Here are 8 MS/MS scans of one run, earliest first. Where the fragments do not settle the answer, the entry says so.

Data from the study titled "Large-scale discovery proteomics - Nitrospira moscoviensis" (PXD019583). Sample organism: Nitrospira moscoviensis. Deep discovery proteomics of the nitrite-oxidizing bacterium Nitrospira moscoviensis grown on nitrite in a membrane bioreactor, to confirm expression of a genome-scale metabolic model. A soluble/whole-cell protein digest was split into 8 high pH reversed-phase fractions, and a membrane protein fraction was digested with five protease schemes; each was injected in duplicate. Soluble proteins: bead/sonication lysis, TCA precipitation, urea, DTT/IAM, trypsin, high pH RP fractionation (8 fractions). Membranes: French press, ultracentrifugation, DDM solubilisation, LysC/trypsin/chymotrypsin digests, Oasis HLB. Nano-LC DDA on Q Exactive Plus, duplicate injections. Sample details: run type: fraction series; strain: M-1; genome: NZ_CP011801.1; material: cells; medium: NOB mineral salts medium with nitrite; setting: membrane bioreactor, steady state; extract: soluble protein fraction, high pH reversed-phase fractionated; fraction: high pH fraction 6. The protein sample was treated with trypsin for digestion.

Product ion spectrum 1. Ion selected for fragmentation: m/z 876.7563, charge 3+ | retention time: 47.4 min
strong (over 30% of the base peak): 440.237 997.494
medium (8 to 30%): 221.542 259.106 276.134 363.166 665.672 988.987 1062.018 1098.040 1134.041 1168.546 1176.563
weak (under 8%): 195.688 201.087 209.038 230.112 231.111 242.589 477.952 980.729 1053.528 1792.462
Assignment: FQSAAEPPSTSLSRPSGIC(cam)VDAHGR as its M+1 isotope
Probability: 90%
Peak assignments: internal-AE 201.087; internal-SAA 230.112; b2-NH3 259.106; b2 276.134; b3 363.166; y4 440.237; y19-NH3^2 988.987; y19^2 997.494; y20^2 1062.018; y11 1168.546; y23^2 1176.563

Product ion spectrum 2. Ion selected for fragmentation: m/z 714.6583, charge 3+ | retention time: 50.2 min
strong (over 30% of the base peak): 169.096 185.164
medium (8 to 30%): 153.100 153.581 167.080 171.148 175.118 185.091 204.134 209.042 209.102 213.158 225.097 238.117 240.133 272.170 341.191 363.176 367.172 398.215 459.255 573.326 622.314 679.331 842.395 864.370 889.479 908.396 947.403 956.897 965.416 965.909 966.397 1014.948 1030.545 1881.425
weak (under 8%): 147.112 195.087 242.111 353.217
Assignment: LVDSNTQIFEMYGSHGHGK + a sodium ion in place of a proton (+21.982 Da) (site open)
Probability: 90%
Peak assignments: y1 147.112; a2 185.164; y2 204.134; b2 213.158; y3 341.191; y4 398.215; y6 622.314; y7 679.331; y8 842.395; y15^2 864.370; y17-NH3^2 956.897; y17^2 965.416; y18^2 1014.948

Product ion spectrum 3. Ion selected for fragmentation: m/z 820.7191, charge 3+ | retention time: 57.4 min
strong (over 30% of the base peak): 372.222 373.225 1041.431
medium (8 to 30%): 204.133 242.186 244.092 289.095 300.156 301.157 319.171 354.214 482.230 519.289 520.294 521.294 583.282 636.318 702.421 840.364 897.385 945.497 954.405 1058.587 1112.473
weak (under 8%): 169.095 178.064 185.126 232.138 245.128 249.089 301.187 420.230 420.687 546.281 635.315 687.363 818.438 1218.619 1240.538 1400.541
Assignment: LKTM(ox)LVDQIC(cam)QASGGPC(cam)TYSGR as its M+2 isotope
Probability: 99%
Peak assignments: y2 232.138; b2 242.186; internal-DQ 244.092; internal-TM(ox) 249.089; internal-C(cam)Q 289.095; y3-H2O 301.157; y3 319.171; y7^2 420.687; y4 482.230; y5 583.282; b6 702.421; y7 840.364; y8 897.385; b8 945.497; y9 954.405; y10 1041.431; b9 1058.587; y11 1112.473; b10 1218.619; y12 1240.538; y13 1400.541

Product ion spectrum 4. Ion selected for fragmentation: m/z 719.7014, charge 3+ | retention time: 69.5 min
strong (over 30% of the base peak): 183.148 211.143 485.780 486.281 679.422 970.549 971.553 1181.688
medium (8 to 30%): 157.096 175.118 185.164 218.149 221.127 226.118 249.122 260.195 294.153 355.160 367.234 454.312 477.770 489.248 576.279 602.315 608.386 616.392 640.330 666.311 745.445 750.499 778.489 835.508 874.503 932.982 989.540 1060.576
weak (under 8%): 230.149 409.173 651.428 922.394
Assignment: RLLAPGAVGFSSFDAGTVDM(ox)K as its M+2 isotope
Probability: 90%
Peak assignments: y2-CH4SO 230.149; y3 409.173; b4 454.312; y6-CH4SO 602.315; b6 608.386; a7 651.428; y6 666.311; b7 679.422; a8 750.499; b8 778.489; b9 835.508

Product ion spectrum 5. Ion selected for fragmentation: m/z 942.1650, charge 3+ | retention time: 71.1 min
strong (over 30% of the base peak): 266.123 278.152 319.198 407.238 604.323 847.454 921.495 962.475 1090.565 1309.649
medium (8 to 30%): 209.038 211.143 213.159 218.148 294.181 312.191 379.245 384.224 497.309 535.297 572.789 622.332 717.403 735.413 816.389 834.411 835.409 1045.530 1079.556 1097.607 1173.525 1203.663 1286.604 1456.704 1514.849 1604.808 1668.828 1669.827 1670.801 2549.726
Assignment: LGVHQSLWGTTEPLTLKN(deam)GSVGEVTAK as its M+1 isotope
Probability: 90%
Peak assignments: internal-PL 211.143; y2 218.148; internal-HQ 266.123; internal-PLT-H2O 294.181; internal-PLT 312.191; y3 319.198; a4 379.245; b4 407.238; b5 535.297; y6 604.323; b6 622.332; b7-H2O 717.403; b7 735.413; y9 847.454; b8 921.495; y10 962.475; b10 1079.556; y11 1090.565; y12 1203.663; b12 1309.649; y15 1514.849

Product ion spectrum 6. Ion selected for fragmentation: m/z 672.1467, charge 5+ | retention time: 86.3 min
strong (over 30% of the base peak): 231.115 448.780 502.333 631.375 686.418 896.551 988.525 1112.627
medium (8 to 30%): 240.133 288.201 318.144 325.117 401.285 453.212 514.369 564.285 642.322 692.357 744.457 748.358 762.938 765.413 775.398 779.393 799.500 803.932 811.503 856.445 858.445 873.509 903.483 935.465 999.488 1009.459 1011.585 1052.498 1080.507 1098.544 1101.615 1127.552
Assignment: GSLPYRNPFKPGYYGEANN(deam)KIDELETLIR as its M+1 isotope
Probability: 35%
Competing matches: GSLPYRNPFKPGYYGEAN(deam)NKIDELETLIR as its M+1 isotope (35%); GSLPYRNPFKPGYYGEANNKIDELETLIR as its M+2 isotope (20%)
Peak assignments (best match): b3-H2O 240.133; y2 288.201; internal-PGY 318.144; y3 401.285; y4 502.333; y5 631.375; y6 744.457; y13^2 765.413; y20^3 775.398; y15^2 858.445; y7 873.509; y8 988.525; y19^2 1098.544; y9 1101.615

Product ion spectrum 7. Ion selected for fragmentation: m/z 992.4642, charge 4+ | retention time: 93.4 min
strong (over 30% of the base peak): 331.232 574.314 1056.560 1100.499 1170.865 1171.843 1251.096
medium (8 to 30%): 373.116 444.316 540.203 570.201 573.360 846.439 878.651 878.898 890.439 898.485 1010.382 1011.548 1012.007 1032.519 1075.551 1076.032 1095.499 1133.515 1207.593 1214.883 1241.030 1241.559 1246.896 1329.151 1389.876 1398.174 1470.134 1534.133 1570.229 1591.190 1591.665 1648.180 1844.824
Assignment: KVPMPDC(cam)PSC(cam)HGVSTYEGFTLEAVRDWGTDELIAK as its M+1 isotope
Probability: 90%
Peak assignments: y3 331.232; internal-PDC(cam) 373.116; y4 444.316; y5 573.360; y31^3 1170.865; y21^2 1207.593; y33^3 1246.896; y22^2 1251.096; y24^2 1329.151

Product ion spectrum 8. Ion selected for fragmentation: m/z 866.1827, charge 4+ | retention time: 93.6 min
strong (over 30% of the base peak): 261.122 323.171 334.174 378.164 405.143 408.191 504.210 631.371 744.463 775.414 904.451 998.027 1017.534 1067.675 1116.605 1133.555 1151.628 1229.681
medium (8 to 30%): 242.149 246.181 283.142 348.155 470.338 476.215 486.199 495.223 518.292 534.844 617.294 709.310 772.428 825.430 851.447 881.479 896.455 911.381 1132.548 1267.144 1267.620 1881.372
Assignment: GYISPYFVTNAERM(ox)EC(cam)SLEEPLILINEKK as its M+2 isotope
Probability: 55%
Competing matches: GYISPYFVTN(deam)AERM(ox)EC(cam)SLEEPLILINEKK as its M+1 isotope (5%)
Peak assignments (best match): b3 334.174; y4 518.292; y5 631.371; y6 744.463; y9 1067.675; y21^2 1267.144